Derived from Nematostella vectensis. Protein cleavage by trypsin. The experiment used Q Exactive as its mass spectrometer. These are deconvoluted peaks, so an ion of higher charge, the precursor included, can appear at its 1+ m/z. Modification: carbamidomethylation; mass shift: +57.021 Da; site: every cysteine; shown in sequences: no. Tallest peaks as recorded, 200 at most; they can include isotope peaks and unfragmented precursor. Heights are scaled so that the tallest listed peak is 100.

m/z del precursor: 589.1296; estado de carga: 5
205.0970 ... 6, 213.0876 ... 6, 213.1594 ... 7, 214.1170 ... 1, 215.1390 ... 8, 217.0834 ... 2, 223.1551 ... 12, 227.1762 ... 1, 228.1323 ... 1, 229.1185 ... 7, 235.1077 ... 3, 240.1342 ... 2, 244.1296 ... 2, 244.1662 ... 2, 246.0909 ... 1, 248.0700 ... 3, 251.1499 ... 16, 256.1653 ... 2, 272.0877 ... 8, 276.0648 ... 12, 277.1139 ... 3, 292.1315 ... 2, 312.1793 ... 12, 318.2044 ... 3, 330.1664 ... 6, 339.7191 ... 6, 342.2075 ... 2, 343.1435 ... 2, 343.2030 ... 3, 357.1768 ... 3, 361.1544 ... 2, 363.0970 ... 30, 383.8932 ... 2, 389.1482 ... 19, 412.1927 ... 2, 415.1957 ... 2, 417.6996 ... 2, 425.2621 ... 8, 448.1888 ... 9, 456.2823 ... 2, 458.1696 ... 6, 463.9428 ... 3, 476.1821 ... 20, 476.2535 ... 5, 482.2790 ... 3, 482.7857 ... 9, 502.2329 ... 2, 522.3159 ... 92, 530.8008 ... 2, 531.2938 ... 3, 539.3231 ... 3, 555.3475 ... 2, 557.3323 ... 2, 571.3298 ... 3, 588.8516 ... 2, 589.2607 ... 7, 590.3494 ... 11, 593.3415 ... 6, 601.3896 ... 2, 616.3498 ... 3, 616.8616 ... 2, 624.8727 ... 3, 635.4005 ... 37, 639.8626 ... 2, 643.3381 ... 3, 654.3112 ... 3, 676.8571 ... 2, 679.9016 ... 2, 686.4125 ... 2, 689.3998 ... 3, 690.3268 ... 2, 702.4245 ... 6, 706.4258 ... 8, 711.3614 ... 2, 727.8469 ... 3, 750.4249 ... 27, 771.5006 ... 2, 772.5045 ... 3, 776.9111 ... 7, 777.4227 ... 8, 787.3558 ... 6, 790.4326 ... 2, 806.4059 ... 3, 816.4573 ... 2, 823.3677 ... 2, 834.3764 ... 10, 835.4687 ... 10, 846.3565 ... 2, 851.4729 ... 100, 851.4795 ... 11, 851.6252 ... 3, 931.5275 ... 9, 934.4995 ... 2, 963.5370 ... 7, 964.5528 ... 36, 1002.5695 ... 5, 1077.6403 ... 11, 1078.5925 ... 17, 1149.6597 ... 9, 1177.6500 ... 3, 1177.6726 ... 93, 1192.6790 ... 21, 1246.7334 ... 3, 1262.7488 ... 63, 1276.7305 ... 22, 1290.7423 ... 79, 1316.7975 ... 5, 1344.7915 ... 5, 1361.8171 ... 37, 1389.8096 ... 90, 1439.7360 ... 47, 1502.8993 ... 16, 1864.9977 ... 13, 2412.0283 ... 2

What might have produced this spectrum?
HIKDVIEKDVIVISCDLITDLPLHR
Assignment confidence: near certain, 99%
Competing matches: none close

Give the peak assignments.
m/z 213.16: int VI
m/z 215.14: int IT
m/z 217.08: int TD
m/z 223.16: a2
m/z 227.18: int LI
m/z 229.12: int DL
m/z 244.13: int KD
m/z 248.07: int SC
m/z 251.15: b2
m/z 276.06: int CD
m/z 312.18: y2
m/z 318.20: y5²⁺
m/z 330.17: int ITD
m/z 343.14: int ISC-H2O
m/z 361.15: int ISC
m/z 363.10: int SCD
m/z 389.15: int CDL
m/z 425.26: y3
m/z 456.28: int IKDV
m/z 463.94: b12³⁺
m/z 476.18: int ISCD
m/z 482.28: b8²⁺
m/z 482.79: y8²⁺
m/z 502.23: int CDLI
m/z 522.32: y4
m/z 530.80: b9-H2O²⁺
m/z 531.29: b9-NH3²⁺
m/z 539.32: y9²⁺
m/z 593.34: b5
m/z 635.40: y5
m/z 676.86: y11²⁺
m/z 686.41: b12-H2O²⁺
m/z 689.40: b6-NH3
m/z 706.43: b6
m/z 711.36: y12-H2O²⁺
m/z 750.42: y6
m/z 776.91: y13²⁺
m/z 835.47: b7
m/z 851.47: y7
m/z 964.55: y8
m/z 1077.64: y9
m/z 1078.59: b9
m/z 1149.66: a10
m/z 1177.65: b10
m/z 1192.68: y10
m/z 1262.75: a11
m/z 1290.74: b11
m/z 1361.82: a12
m/z 1389.81: b12
m/z 1439.74: y12
m/z 1502.90: b13
m/z 1865.00: b16

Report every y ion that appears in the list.
y2, y3, y4, y5, y6, y7, y8, y9, y10, y11, y12 and y13.

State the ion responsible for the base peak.
The signal at m/z 851.4729 is annotated y7: the last 7 residues (TDLPLHR), charge 1+.

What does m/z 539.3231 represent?
m/z 539.3231 is assigned as y9²⁺, that is, the last 9 residues (LITDLPLHR), charge 2+.

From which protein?
Translation initiation factor eIF2B subunit gamma (NEMVEDRAFT_v1g106663, A7S6S6), residues 97 to 121.